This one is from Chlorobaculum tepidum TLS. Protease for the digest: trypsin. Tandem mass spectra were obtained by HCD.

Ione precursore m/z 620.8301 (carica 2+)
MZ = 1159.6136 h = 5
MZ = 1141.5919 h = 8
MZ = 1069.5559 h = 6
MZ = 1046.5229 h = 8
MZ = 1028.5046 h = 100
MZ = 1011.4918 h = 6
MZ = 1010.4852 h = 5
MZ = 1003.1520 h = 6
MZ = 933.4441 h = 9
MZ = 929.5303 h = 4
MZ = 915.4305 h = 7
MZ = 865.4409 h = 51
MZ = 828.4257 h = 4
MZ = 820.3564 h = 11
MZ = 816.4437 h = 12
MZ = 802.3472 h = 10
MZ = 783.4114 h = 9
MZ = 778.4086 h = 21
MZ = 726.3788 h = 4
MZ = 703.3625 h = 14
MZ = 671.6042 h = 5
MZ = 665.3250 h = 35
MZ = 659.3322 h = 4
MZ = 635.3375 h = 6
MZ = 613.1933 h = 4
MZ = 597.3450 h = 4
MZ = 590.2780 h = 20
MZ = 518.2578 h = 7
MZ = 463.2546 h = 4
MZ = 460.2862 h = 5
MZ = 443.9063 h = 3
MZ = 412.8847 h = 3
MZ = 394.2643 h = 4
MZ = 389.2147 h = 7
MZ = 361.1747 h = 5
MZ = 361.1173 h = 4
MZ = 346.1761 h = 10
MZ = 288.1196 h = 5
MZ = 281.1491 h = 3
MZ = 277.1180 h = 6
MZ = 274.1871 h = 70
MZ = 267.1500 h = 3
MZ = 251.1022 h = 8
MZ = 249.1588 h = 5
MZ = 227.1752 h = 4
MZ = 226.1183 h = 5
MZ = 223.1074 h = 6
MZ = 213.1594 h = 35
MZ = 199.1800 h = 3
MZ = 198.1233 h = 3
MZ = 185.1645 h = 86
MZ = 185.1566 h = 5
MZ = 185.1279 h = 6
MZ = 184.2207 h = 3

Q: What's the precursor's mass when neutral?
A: The expression (m/z − 1.00728) × 2 evaluates to 1239.646 Da.

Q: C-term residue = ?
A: R, that is, arginine.

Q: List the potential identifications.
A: VIYSLFEDVR (near certain, 99%)

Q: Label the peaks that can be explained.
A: {"185.1645": "a2", "213.1594": "b2", "223.1074": "internal-YS-CO", "251.1022": "internal-YS", "274.1871": "y2", "277.1180": "internal-FE", "389.2147": "y3", "463.2546": "b4", "518.2578": "y4", "665.3250": "y5", "778.4086": "y6", "865.4409": "y7", "1010.4852": "y8-H2O", "1011.4918": "y8-H2O isotope", "1028.5046": "y8", "1141.5919": "y9"}
Probable co-eluting peptide: ESGNRFEILLIGQEEK/3 at m/z 621.33, with y5 590.2780, y6 703.3625, y7 816.4437, b7 820.3564, y8 929.5303, b8 933.4441, b9 1046.5229, b10 1159.6136